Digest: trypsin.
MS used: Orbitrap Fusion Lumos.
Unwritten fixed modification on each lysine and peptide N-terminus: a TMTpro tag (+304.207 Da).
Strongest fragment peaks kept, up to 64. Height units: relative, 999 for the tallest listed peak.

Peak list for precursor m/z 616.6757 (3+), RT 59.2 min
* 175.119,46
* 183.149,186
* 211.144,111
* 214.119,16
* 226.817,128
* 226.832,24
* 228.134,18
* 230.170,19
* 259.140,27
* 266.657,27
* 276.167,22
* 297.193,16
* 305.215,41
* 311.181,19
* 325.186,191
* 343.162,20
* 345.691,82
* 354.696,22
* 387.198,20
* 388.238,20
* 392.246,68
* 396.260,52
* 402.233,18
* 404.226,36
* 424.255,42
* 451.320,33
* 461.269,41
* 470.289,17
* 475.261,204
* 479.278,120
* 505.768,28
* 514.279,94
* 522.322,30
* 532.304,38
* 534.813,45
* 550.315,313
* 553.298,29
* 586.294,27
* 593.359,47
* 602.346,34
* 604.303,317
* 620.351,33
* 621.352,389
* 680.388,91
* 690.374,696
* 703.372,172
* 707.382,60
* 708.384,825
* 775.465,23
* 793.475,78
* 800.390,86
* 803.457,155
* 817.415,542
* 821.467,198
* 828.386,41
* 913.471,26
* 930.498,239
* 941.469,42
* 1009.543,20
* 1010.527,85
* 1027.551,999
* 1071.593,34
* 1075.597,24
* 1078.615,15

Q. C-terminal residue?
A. Arginine [R].

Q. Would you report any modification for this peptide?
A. No.

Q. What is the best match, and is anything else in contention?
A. SSAASIPLNVEAQTR [99%]

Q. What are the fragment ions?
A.
y1: 175.119
internal-IP-CO: 183.149
internal-IP: 211.144
internal-NV: 214.119
internal-LN: 228.134
y2-NH3: 259.140
y2: 276.167
tag ion: 305.215
internal-PLN: 325.186
internal-NVE: 343.162
y3-NH3: 387.198
b1: 392.246
y3: 404.226
internal-PLNV: 424.255
b2-H2O: 461.269
y4: 475.261
b2: 479.278
y9-NH3++: 505.768
y9++: 514.279
a3: 522.322
b3-H2O: 532.304
b3: 550.315
internal-PLNVE: 553.298
y5-H2O: 586.294
a4: 593.359
y5: 604.303
b4: 621.352
a5: 680.388
b5-H2O: 690.374
y6: 703.372
b5: 708.384
a6: 793.475
y7-NH3: 800.390
b6-H2O: 803.457
y7: 817.415
b6: 821.467
y8-NH3: 913.471
y8: 930.498
y9-H2O: 1009.543
y9-NH3: 1010.527
y9: 1027.551